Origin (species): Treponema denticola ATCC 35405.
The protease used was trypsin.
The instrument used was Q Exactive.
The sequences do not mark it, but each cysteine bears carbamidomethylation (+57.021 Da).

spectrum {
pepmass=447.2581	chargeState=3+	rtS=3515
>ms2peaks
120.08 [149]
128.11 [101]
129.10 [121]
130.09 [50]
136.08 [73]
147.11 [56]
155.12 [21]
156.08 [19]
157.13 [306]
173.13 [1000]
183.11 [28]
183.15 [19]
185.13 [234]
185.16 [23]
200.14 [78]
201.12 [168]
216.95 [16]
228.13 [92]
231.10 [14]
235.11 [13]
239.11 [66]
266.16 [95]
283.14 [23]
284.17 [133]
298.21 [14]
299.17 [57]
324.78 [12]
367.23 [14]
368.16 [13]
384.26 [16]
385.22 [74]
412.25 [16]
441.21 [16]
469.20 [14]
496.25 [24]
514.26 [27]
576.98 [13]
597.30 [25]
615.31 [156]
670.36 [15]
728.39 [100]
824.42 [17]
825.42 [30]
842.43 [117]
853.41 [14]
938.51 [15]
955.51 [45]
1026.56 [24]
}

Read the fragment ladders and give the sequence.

Precursor record: m/z 447.2581 | charge 3+ | neutral mass 1338.752 Da.

Series: y; read from: C-terminus; start: water plus a proton (19.018):
y1 147.11: +128.09 = K
y2 284.17: +137.06 = H
y3 385.22: +101.05 = T
y4 514.26: +129.04 = E
y5 615.31: +101.05 = T
y6 728.39: +113.08 = L/I
y7 842.43: +114.04 = N
y8 955.51: +113.08 = L/I
y9 1026.56: +71.05 = A
What is left from the last y ion to MH+: 313.20 = unidentified residues

So far the sequence reads <gap 313.20>ALNLTETHK, with masses in place of the unread parts. L = Leu or Ile.

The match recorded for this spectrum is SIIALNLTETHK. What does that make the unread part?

The gap of 313.20 is SII, calculated 313.200.
The peptide's calculated mass is 1338.751 Da.

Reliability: 0.99
Assignments: 147.11 is y1 | 284.17 is y2 | 385.22 is y3 | 514.26 is y4 | 615.31 is y5 | 728.39 is y6 | 842.43 is y7 | 955.51 is y8 | 1026.56 is y9 | 201.12 is b2 | 129.10 is y1-H2O | 130.09 is y1-NH3 | 266.16 is y2-H2O | 496.25 is y4-H2O | 597.30 is y5-H2O | 824.42 is y7-H2O | 825.42 is y7-NH3 | 183.11 is b2-H2O | 367.23 is b4-H2O | 938.51 is b9-NH3 | 173.13 is a2 | 157.13 is int. IA-CO | 185.13 is int. IA | 200.14 is int. LN-CO | 228.13 is int. LN | 231.10 is int. TE | 239.11 is int. TH | 298.21 is int. IIA | 299.17 is int. ALN | 368.16 is int. ETH | 412.25 is int. IALN | 469.20 is int. TETH